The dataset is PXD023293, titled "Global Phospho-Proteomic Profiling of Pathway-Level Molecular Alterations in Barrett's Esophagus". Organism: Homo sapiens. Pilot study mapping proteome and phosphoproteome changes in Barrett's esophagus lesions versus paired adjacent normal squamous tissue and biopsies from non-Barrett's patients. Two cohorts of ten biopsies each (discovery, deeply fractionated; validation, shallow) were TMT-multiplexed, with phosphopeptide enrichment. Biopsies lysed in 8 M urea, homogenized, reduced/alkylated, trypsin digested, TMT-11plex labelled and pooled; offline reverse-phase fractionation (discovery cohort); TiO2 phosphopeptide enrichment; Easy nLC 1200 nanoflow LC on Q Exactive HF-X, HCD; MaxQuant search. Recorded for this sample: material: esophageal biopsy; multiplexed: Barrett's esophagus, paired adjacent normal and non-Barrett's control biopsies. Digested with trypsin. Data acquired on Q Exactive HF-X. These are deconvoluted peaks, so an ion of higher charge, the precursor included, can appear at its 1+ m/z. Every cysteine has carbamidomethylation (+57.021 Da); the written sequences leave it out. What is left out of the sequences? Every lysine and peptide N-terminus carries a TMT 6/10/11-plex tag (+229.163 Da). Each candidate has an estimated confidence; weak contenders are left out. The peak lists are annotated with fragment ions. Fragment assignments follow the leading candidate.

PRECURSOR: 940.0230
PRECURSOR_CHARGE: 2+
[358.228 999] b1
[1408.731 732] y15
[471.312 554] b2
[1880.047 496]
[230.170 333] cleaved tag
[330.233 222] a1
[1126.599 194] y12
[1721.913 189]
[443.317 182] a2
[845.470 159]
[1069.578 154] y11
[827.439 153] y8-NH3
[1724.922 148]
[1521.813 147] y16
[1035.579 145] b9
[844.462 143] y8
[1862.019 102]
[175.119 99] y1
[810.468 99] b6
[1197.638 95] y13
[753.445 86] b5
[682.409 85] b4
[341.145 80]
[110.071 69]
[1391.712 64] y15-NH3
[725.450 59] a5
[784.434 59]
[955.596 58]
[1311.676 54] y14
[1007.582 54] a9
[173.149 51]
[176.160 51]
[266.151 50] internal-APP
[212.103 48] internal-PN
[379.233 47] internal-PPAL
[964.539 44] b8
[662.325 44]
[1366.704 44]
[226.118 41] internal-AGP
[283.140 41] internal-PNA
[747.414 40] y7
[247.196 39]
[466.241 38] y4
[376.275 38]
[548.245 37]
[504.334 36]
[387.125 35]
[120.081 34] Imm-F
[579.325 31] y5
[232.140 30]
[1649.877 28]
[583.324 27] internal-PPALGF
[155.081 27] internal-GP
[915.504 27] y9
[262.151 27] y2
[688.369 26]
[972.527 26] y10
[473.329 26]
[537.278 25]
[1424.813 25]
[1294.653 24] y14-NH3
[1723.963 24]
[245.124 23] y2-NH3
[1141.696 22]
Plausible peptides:
1. QLPNAGPGAPPALGFSR [0.99]
PTMs: only the fixed ones
Chemical formula: C82[13C]4H136N23[15N]O23
Calculated mass: 1878.0315 Da
Error: -0.0 ppm
Intensity explained: 73%
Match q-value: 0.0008
Protein match: Uncharacterized protein C6orf132 (C6orf132, Q5T0Z8)